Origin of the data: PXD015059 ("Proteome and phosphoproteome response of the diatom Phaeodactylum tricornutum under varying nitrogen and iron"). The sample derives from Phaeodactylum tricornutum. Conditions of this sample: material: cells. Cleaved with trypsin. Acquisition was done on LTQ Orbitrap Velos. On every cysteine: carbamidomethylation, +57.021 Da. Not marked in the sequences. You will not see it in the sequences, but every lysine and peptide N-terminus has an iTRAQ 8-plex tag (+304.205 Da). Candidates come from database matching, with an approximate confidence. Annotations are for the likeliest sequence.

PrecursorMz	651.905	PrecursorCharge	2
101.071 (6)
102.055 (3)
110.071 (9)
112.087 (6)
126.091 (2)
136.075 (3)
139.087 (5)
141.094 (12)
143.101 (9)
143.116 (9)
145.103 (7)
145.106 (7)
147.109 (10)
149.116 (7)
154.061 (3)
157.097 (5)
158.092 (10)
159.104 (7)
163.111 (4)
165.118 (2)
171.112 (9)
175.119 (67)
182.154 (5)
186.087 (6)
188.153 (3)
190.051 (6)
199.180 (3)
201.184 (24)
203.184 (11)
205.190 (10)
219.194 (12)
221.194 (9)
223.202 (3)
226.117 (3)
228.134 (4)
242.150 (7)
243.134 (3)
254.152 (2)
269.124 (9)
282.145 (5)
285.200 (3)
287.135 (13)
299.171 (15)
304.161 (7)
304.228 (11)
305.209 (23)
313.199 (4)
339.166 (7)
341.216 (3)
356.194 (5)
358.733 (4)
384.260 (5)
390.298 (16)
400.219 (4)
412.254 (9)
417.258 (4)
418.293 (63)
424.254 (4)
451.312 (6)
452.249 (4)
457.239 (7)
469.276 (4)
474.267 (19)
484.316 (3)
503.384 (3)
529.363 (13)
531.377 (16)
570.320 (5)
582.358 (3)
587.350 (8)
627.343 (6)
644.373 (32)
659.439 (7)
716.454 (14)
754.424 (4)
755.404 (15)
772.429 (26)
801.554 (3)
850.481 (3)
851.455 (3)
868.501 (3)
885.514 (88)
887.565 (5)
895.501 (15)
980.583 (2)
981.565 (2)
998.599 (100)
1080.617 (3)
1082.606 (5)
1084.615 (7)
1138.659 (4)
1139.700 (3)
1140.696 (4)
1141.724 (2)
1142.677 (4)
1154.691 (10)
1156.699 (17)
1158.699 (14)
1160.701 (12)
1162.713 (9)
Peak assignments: y1 +R (175.119); y2 +E (304.161); y4 +GI (474.267); y5 +I (587.350); y6 +G (644.373); y7 +Q (772.429); y8 +L (885.514); b1 +I (418.293); b2 +L (531.377); b3 +Q (659.439); b4 +G (716.454); y1-NH3 (158.092); y2-NH3 (287.135); y3-NH3 (400.219); y4-NH3 (457.239); y5-NH3 (570.320); y6-NH3 (627.343); y7-H2O (754.424); y7-NH3 (755.404); a1 (390.298); a2 (503.384); internal GI-CO (143.116); internal GI (171.112); internal QG (186.087); internal GIG (228.134); internal LQ (242.150); internal IE (243.134); internal LQG (299.171); internal GIGI (341.216); internal QGIG (356.194); internal LQGI (412.254); immonium Q (101.071); immonium E (102.055); immonium R-NH3 (112.087)
Rank 1: ILQGIGIER
How sure: secure
Chemical formula: C51[13C]7H103N16[15N]O16 | Intensity explained: 49% | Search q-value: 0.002 | Taxon: Phaeodactylum tricornutum | Measured neutral mass: 1301.795 Da